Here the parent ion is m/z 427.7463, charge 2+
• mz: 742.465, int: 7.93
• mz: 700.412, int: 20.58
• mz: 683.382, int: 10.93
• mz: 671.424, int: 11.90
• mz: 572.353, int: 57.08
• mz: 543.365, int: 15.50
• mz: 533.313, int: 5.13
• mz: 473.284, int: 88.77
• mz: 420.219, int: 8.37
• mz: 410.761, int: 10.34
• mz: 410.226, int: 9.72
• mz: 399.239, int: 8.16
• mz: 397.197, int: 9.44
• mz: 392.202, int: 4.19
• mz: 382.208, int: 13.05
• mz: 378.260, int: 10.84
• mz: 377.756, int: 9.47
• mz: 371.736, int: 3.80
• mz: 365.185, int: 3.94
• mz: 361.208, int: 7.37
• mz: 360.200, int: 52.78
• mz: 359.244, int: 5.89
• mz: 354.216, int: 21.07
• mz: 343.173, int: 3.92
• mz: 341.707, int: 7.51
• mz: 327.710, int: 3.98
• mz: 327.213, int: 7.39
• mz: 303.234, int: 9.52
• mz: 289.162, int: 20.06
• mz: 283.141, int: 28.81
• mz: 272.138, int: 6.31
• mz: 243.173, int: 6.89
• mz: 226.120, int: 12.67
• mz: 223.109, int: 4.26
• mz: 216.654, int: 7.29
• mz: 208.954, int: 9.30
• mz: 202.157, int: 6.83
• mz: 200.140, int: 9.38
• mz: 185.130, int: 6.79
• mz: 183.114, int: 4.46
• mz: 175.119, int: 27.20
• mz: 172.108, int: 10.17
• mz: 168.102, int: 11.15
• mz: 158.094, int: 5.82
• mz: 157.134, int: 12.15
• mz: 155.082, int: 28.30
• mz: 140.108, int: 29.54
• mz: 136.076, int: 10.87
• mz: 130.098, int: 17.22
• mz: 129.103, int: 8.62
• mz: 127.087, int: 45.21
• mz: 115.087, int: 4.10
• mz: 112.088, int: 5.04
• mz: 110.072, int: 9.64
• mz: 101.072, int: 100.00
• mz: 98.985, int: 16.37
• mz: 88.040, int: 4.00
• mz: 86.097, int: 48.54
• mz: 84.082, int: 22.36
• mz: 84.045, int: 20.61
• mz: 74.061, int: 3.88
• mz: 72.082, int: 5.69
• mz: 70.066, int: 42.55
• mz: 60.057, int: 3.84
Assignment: GPQVIAGGR
Conf.: 0.99
Modifications: none | Chemical formula: C36H63N13O11 | Calculated monoisotopic mass: 853.4770 Da | Share of listed intensity explained: 67% | Cleavages seen: 7 of 8 | From protein: Testis-specific Y-encoded-like protein 5 (TSPYL5, Q86VY4) | Residues: 159-167 | Organism: Homo sapiens | Measured neutral mass: 853.478 Da
Annotated peaks:
70.066,immonium P
72.082,immonium V
84.045,immonium Q-17
86.097,immonium L/I
101.072,immonium Q
112.088,immonium R-17
127.087,a2
155.082,b2
157.134,internal IA-28
158.094,y1-17
175.119,y1
185.130,internal IA
226.120,internal PQ
272.138,y3-17
283.141,b3
289.162,y3
343.173,y4-17
354.216,a4
360.200,y4
365.185,b4-17
382.208,b4
399.239,y8^2+
473.284,y5
572.353,y6
683.382,y7-17
700.412,y7

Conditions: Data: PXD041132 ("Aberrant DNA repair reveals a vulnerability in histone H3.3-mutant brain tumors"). Taxon: Homo sapiens. Experimental condition: strain: U2OS; material: cells (histone gel bands from total extract). The protein sample was treated with trypsin for digestion. Fragmentation was carried out by HCD, with Q Exactive HF as the instrument.